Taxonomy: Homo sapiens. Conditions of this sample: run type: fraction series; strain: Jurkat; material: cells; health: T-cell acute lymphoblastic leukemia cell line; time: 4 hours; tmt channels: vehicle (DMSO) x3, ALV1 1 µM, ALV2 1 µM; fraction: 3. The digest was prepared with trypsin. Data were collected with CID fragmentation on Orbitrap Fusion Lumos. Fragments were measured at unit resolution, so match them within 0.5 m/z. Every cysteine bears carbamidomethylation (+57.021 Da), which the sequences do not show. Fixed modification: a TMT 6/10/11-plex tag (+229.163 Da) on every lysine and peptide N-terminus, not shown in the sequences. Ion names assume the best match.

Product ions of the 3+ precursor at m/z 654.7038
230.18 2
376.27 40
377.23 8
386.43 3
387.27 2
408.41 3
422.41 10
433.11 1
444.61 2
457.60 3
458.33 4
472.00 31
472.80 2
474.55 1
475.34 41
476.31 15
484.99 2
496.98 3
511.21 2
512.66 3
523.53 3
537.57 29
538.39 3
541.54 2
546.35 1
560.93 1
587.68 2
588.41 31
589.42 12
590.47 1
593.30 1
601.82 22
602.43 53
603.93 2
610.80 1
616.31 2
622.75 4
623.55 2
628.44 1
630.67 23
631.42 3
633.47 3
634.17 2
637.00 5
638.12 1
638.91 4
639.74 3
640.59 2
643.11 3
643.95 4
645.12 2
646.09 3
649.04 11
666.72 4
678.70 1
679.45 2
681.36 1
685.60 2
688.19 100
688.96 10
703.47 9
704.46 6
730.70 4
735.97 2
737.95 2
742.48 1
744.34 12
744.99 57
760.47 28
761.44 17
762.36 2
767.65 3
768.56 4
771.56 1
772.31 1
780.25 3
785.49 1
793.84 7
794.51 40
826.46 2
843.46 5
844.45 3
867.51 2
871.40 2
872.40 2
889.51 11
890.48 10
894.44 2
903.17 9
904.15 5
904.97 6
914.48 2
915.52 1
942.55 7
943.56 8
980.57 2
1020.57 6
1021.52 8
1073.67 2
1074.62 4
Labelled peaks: 376.27 (y1) | 475.34 (y2) | 588.41 (y3) | 703.47 (y4) | 760.47 (y5) | 889.51 (y6) | 1020.57 (y7) | 843.46 (b6) | 422.41 (b6++) | 942.55 (b7) | 472.00 (b7++) | 1073.67 (b8) | 537.57 (b8++) | 601.82 (b9++) | 630.67 (b10++) | 688.19 (b11++) | 744.34 (b12++) | 458.33 (y2-NH3) | 649.04 (prec-H2O+++) | 377.23 (y1 13C) | 476.31 (y2 13C) | 589.42 (y3 13C) | 761.44 (y5 13C) | 844.45 (b6 13C)
Sequences that fit:
- RPASMAVMEGDLVK: 99%
Mods: only the fixed ones
Monoisotopic mass: 1961.0844 Da
Explained intensity: 57%
Protein: Rho GTPase-activating protein 17 (ARHGAP17, Q68EM7)
Residues: 481-494
Stretches of unproven order: R1-A6